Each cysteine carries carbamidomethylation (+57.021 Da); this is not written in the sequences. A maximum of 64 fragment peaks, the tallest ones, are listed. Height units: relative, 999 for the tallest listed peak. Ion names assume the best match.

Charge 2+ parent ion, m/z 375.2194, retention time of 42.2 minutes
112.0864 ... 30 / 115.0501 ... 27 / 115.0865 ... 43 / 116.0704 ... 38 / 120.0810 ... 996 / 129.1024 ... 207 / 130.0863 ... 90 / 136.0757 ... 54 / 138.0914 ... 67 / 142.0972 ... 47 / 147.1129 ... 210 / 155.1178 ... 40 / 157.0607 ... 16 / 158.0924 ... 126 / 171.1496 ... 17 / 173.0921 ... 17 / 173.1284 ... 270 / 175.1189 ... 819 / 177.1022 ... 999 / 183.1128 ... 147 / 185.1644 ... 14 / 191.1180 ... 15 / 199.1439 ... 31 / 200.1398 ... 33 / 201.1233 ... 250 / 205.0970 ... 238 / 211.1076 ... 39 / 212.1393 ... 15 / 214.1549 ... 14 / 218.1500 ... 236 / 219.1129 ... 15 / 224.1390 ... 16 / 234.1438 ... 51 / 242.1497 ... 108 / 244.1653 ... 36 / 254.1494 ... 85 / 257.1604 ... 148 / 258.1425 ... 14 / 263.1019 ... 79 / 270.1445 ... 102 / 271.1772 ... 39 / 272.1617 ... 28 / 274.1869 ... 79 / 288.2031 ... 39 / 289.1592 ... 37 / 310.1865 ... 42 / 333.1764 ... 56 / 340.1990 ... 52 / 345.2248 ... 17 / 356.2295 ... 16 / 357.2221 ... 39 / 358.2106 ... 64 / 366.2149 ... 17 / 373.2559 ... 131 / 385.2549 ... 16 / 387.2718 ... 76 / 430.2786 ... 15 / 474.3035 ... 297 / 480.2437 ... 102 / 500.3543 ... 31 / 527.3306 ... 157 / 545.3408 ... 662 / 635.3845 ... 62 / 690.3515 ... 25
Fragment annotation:
- 175.12: y1 +R
- 274.19: y2 +V
- 373.26: y3 +V
- 474.30: y4 +T
- 545.34: y5 +A
- 205.10: b2 +GF
- 158.09: y1-NH3
- 257.16: y2-NH3
- 356.23: y3-NH3
- 527.33: y5-H2O
- 177.10: a2
- 366.21: parent-H2O++
- 171.15: int. VV-CO
- 173.09: int. AT
- 173.13: int. TV-CO
- 183.11: int. TV-H2O
- 191.12: int. FA-CO
- 199.14: int. VV
- 201.12: int. TV
- 219.11: int. FA
- 254.15: int. ATV-H2O
- 272.16: int. ATV
- 112.09: R-NH3 immonium
- 120.08: F immonium
Suggested sequence: GFATVVR (confidence 99%)
Formula: C34H56N10O9; Calculated monoisotopic mass: 748.4232 Da; Intensity explained: 71%; Backbone bonds with an ion: 5 of 6; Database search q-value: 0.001; Order not shown by the fragments: G1-F2

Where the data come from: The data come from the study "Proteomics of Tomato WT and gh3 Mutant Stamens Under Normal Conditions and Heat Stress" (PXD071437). organism=Solanum lycopersicum. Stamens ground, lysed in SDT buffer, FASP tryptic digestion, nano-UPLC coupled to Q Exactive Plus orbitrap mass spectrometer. Conditions of this sample: strain: Micro-Tom; material: stamens from 10 mm floral buds. Proteins were proteolysed with trypsin.